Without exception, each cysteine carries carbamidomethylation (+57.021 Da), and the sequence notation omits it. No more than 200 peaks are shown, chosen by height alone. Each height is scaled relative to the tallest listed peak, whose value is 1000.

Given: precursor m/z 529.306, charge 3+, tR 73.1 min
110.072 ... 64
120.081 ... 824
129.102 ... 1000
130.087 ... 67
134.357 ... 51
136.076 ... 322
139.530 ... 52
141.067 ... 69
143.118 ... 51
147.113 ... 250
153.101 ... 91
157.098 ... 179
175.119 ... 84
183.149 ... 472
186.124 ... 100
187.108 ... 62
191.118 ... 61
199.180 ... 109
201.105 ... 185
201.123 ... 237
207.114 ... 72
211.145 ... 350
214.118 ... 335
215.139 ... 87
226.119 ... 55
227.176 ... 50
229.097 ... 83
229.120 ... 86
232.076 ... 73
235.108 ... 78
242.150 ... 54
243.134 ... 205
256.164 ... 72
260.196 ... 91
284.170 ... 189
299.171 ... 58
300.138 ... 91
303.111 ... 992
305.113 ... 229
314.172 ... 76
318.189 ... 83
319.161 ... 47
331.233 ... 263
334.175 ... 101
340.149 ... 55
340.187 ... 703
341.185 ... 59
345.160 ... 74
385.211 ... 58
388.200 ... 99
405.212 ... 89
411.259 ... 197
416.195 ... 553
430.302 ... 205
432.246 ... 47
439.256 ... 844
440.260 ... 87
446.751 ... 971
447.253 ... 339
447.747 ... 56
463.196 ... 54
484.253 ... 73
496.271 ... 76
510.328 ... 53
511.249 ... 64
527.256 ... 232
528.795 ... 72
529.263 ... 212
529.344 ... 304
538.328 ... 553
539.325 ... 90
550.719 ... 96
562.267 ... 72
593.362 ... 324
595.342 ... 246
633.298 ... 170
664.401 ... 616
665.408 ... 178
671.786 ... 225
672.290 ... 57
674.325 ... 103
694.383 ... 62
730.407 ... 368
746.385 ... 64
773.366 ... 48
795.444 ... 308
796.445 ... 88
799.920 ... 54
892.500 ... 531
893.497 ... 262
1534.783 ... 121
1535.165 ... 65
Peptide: GVPIEVVPMAYVAIK (prob. 99%)
Modified residues: none; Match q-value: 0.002; Organism: Psylliodes chrysocephalus; Precursor neutral mass: 1584.896 Da
Peak assignments:
- 129.102: a2
- 130.087: y1-NH3
- 136.076: immonium Y
- 147.113: y1
- 157.098: b2
- 260.196: y2
- 300.138: internal PMA
- 331.233: y3
- 334.175: internal AYV
- 340.187: internal PIE
- 405.212: internal AYVA
- 430.302: y4
- 439.256: internal VPIE
- 440.260: internal VPIE iso1
- 446.751: y8^2+
- 447.253: y8^2+ iso1
- 496.271: b5
- 562.267: internal PMAYV
- 593.362: y5
- 595.342: b6
- 664.401: y6
- 665.408: y6 iso1
- 795.444: y7
- 796.445: y7 iso1
- 892.500: y8
- 893.497: y8 iso1

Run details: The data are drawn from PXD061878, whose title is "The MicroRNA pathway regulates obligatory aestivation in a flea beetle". The sample was taken from Psylliodes chrysocephalus. Sample details: material: whole body, adult females (pool of 4). For digestion, trypsin was used. Mass spectrometer Q Exactive, fragmentation HCD.